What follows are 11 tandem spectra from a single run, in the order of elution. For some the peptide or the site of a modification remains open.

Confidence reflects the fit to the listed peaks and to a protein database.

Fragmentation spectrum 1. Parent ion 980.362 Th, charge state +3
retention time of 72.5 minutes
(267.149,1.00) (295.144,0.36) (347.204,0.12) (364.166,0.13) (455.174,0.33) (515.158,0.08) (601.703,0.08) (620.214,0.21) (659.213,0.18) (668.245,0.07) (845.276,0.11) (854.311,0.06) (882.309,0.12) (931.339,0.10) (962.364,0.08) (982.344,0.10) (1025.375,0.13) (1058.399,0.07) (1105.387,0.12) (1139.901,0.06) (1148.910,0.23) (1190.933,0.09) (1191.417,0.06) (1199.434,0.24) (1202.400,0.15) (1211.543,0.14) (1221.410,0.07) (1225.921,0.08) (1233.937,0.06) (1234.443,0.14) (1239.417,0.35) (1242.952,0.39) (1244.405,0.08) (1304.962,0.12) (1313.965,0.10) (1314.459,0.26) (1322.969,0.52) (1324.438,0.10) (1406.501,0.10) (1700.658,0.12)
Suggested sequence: FFC[Carbamidomethyl]STSC[Carbamidomethyl]STGHANNEPC[Carbamidomethyl]HGEGSC[Trioxidation]GC[Carbamidomethyl]K
Confidence in the match: 90%
PTMs: carbamidomethylation on C3, carbamidomethylation on C7, carbamidomethylation on C17, trioxidation on C23 and carbamidomethylation on C25; Measured neutral mass: 2938.064 Da
Peak identities: 267.149 is a2, 295.144 is b2, 364.166 is y3, 455.174 is b3, 515.158 is y4, 620.214 is y11 2+, 659.213 is y6, 845.276 is y8, 882.309 is y24 3+, 931.339 is y17 2+, 982.344 is y9, 1025.375 is y19 2+, 1105.387 is y20 2+, 1139.901 is y21-H2O 2+, 1148.910 is y21 2+, 1190.933 is y22-NH3 2+, 1199.434 is y22 2+, 1221.410 is y11-H2O, 1233.937 is y23-H2O 2+, 1234.443 is y23-NH3 2+, 1239.417 is y11, 1242.952 is y23 2+, 1313.965 is y24-H2O 2+, 1314.459 is y24-NH3 2+, 1322.969 is y24 2+, 1700.658 is b15

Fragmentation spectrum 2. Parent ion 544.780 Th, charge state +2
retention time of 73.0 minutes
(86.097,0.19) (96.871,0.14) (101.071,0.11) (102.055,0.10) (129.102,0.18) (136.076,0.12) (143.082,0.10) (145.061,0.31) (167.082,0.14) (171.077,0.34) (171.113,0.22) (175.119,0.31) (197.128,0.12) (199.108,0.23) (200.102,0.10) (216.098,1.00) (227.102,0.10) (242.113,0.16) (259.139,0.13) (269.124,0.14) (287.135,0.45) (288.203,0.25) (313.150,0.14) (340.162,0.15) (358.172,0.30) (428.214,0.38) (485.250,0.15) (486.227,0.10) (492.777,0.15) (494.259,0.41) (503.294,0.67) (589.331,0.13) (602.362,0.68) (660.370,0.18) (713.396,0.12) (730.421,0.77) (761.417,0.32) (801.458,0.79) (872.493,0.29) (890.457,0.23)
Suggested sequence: TPETATAELR
Confidence in the match: 90%
PTMs: none; Measured neutral mass: 1087.545 Da; Termini: one end was not made by the enzyme
Peak identities: 86.097 is immonium L/I, 102.055 is immonium E, 171.113 is a2, 175.119 is y1, 199.108 is b2, 288.203 is y2, 485.250 is y9-H2O 2+, 494.259 is y9 2+, 589.331 is y5, 660.370 is y6, 761.417 is y7, 890.457 is y8

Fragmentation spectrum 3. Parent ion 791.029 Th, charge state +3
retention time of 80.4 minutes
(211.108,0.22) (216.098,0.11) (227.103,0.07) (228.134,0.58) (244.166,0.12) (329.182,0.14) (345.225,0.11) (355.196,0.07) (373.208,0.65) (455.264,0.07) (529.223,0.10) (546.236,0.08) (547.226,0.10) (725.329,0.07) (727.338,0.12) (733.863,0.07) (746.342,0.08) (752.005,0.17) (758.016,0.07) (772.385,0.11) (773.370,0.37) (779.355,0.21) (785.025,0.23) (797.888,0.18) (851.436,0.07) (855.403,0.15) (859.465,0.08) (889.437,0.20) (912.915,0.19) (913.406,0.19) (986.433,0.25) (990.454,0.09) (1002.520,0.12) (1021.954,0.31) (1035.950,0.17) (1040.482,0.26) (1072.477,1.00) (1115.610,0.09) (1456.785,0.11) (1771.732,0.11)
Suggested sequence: unassigned
Measured neutral mass: 2370.065 Da

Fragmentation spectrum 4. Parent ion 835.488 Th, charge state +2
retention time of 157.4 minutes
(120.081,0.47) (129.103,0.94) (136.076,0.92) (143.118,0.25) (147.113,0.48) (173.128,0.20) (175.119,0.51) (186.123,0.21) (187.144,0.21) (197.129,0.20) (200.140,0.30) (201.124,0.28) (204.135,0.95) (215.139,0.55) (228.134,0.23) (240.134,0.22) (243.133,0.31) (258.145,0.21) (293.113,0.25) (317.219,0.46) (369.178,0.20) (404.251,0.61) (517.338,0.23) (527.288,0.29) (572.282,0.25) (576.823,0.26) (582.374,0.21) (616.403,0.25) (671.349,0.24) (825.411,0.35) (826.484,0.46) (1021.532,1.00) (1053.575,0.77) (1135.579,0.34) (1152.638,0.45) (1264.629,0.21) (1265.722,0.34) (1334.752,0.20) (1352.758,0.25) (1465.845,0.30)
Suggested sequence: RVQVVLNEDVLSLGK as its M+1 isotope
Confidence in the match: 99%
PTMs: none; Measured neutral mass: 1668.961 Da (M+1 peak)
Peak identities: 129.103 is y1-H2O, 147.113 is y1, 173.128 is int(LS-CO), 186.123 is y2-H2O, 200.140 is int(VQ-CO), 201.124 is int(LS), 204.135 is y2, 228.134 is int(VQ), 240.134 is int(SLG-H2O), 258.145 is int(SLG), 317.219 is y3, 404.251 is y4, 517.338 is y5, 527.288 is b9 2+, 576.823 is b10 2+, 582.374 is b5, 616.403 is y6, 1053.575 is b9, 1152.638 is b10, 1265.722 is b11, 1334.752 is b12-H2O, 1352.758 is b12, 1465.845 is b13

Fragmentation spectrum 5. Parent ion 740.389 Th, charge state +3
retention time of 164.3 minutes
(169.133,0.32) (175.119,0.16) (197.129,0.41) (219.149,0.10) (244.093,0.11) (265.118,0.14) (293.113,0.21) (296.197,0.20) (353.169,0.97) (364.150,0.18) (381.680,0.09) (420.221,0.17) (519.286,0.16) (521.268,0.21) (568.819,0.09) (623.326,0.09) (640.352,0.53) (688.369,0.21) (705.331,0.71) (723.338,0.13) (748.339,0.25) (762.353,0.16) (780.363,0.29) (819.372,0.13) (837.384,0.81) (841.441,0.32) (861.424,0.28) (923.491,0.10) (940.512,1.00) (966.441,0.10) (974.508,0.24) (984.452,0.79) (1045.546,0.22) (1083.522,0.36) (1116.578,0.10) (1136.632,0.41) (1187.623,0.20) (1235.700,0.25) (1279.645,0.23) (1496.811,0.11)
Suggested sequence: KLIDQDQVPVVFGGW[Oxidation]TSASR
Confidence in the match: 90%
PTMs: oxidation on W15; Measured neutral mass: 2218.145 Da
Peak identities: 169.133 is b3-H2O 2+, 175.119 is y1, 197.129 is int(VP), 244.093 is int(DQ), 296.197 is int(VPV), 353.169 is y6-H2O 2+, 381.680 is y7-H2O 2+, 420.221 is y4, 519.286 is b9 2+, 521.268 is y5, 568.819 is b10 2+, 705.331 is y6-H2O, 723.338 is y6, 762.353 is y7-H2O, 780.363 is y7, 819.372 is y8-H2O, 837.384 is y8, 841.441 is b7, 923.491 is b8-NH3, 940.512 is b8, 966.441 is y9-H2O, 984.452 is y9, 1083.522 is y10, 1136.632 is b10, 1235.700 is b11, 1279.645 is y12, 1496.811 is b14

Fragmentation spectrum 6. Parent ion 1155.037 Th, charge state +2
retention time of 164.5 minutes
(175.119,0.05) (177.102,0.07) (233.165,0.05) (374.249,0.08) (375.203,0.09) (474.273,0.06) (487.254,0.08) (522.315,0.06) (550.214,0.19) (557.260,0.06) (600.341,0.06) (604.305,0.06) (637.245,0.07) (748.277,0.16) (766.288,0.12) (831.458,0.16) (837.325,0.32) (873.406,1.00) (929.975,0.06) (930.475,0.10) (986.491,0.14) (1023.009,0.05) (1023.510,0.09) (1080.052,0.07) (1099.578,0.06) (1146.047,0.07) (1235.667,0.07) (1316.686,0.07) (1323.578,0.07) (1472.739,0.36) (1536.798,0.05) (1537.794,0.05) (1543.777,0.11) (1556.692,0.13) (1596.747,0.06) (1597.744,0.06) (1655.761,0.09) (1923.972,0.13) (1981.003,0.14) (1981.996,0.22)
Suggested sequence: [Carbamidomethyl]-FSEESEAPFELIPGDDDARK
Confidence in the match: 35%
Measured neutral mass: 2308.059 Da
Peak identities: 177.102 is a1, 374.249 is y3, 487.254 is int(PFEL), 550.214 is b4, 600.341 is int(PFELI), 604.305 is y5, 637.245 is b5, 748.277 is b6-H2O, 766.288 is b6, 837.325 is b7, 873.406 is y8, 986.491 is y9, 1099.578 is y10, 1323.578 is b11, 1472.739 is y13, 1543.777 is y14

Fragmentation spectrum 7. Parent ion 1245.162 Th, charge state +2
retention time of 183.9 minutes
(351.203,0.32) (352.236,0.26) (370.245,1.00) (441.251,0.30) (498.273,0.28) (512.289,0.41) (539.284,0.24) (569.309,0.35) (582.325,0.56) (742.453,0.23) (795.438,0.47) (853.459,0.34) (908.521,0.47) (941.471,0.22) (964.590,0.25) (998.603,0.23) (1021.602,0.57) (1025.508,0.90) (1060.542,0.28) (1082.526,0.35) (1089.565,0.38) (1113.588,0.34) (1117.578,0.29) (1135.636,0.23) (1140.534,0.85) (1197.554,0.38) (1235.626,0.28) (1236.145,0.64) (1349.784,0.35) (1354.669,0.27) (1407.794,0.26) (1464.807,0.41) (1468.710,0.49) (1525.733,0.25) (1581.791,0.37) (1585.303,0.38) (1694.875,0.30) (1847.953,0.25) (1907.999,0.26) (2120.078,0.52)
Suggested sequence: no confident match
Measured neutral mass: 2488.309 Da

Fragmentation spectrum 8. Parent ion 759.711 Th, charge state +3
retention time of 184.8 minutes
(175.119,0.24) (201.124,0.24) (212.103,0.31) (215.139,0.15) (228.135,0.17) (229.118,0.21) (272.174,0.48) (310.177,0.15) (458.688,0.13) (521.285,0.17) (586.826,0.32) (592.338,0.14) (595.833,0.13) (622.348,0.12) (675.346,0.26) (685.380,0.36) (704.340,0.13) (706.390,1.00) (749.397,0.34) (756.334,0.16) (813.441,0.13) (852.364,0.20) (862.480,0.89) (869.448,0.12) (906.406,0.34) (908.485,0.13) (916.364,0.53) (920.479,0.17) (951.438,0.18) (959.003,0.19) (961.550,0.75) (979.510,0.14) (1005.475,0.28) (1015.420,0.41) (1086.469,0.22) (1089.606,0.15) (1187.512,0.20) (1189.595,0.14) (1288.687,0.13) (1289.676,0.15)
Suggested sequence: NGVHIIDLVQTAVC[Carbamidomethyl]M[Oxidation]NNAYK as its M+1 isotope
Confidence in the match: 99%
PTMs: carbamidomethylation on C14 and oxidation on M15; Measured neutral mass: 2276.111 Da (M+1 peak)
Peak identities: 201.124 is int(ID-CO), 228.135 is int(VQ), 229.118 is int(ID), 310.177 is y2, 458.688 is y7 2+, 521.285 is b5, 586.826 is b11-H2O 2+, 595.833 is b11 2+, 622.348 is b12-H2O 2+, 749.397 is b7, 756.334 is y6, 852.364 is y7-CH4SO, 862.480 is b8, 916.364 is y7, 951.438 is y8-CH4SO, 961.550 is b9, 1086.469 is y9, 1089.606 is b10, 1187.512 is y10

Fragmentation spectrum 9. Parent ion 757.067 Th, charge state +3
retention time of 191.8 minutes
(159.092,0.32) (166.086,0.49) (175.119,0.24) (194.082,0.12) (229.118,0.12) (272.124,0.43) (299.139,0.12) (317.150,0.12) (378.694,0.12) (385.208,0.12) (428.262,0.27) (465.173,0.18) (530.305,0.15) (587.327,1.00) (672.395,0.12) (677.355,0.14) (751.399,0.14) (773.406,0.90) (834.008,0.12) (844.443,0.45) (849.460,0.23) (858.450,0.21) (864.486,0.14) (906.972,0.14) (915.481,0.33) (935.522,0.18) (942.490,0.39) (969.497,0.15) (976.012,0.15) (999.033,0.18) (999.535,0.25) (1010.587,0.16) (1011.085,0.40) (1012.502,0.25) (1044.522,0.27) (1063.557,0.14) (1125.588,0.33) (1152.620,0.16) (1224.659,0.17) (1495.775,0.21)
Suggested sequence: AAEIADIRGDIVEAAWGNQIR as its M+1 isotope
Confidence in the match: 99%
PTMs: none; Measured neutral mass: 2268.179 Da (M+1 peak)
Peak identities: 159.092 is immonium W, 175.119 is y1, 229.118 is int(DI), 272.124 is b3, 378.694 is y6-NH3 2+, 385.208 is b4, 530.305 is y4, 587.327 is y5, 677.355 is b13 2+, 773.406 is y6, 844.443 is y7, 849.460 is y15 2+, 906.972 is y16 2+, 915.481 is y8, 942.490 is y17 2+, 999.033 is y18 2+, 999.535 is y18 2+ 13C, 1012.502 is b10, 1044.522 is y9, 1063.557 is y19 2+, 1125.588 is b11, 1224.659 is b12, 1495.775 is b15

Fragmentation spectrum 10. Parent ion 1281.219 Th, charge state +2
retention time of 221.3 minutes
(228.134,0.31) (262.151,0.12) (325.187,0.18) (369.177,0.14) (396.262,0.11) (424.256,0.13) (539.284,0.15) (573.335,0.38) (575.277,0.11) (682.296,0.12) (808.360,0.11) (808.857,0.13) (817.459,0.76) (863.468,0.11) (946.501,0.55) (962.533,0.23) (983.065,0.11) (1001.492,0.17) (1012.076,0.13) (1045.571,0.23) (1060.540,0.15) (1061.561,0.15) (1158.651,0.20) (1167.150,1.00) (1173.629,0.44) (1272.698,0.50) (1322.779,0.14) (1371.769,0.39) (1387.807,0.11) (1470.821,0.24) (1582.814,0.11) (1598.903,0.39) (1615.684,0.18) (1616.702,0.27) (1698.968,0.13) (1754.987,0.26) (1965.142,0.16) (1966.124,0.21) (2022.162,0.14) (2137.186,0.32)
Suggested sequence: INPVN[Deamidated]GPLGVQVVVQVEPFPTLSR as its M+1 isotope
Confidence in the match: 90%
PTMs: deamidation on N5; Measured neutral mass: 2560.423 Da (M+1 peak)
Peak identities: 228.134 is b2, 262.151 is y2, 325.187 is b3, 369.177 is int(PVN[Deamidated]G), 396.262 is a4, 424.256 is b4, 539.284 is b5, 573.335 is y5, 817.459 is y7, 863.468 is b9, 946.501 is y8, 962.533 is b10, 983.065 is y18 2+, 1045.571 is y9, 1167.150 is y22 2+, 1173.629 is y10, 1272.698 is y11, 1371.769 is y12, 1387.807 is b14, 1470.821 is y13, 1598.903 is y14, 1754.987 is y16, 1965.142 is y18, 2022.162 is y19, 2137.186 is y20

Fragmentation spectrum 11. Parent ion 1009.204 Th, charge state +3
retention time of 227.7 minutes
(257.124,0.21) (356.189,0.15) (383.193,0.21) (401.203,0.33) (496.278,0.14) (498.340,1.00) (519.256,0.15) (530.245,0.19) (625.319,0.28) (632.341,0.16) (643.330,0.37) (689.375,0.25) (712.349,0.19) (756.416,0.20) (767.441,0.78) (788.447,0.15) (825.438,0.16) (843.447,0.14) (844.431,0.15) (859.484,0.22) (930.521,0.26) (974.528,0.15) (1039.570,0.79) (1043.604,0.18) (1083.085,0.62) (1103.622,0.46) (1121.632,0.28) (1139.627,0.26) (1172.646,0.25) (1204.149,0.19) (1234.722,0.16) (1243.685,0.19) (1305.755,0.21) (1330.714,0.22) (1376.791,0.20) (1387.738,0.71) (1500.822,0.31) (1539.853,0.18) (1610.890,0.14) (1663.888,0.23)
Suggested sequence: IGTELELSPEQLAYAALSM[Carbamidomethyl]AIGPDPLLR
Confidence in the match: 30%
Runners-up: IGTELELSPEQLAYAALSMAIGPD[Carbamidomethyl]PLLR (confidence 10%)
The peaks do not settle the modification site.
Measured neutral mass: 3024.590 Da
Peak identities, assuming the first: 383.193 is b4-H2O, 401.203 is b4, 496.278 is b5-H2O, 498.340 is y4, 625.319 is b6-H2O, 643.330 is b6, 756.416 is b7, 767.441 is y7, 825.438 is b8-H2O, 843.447 is b8, 1083.085 is y20-H2O 2+, 1139.627 is y10

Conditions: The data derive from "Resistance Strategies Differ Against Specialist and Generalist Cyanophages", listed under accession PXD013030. Conditions of this sample: organism: Synechococcus; treatment: cyanophage infection. Cleavage enzyme: trypsin. Instrument: Q Exactive, HCD.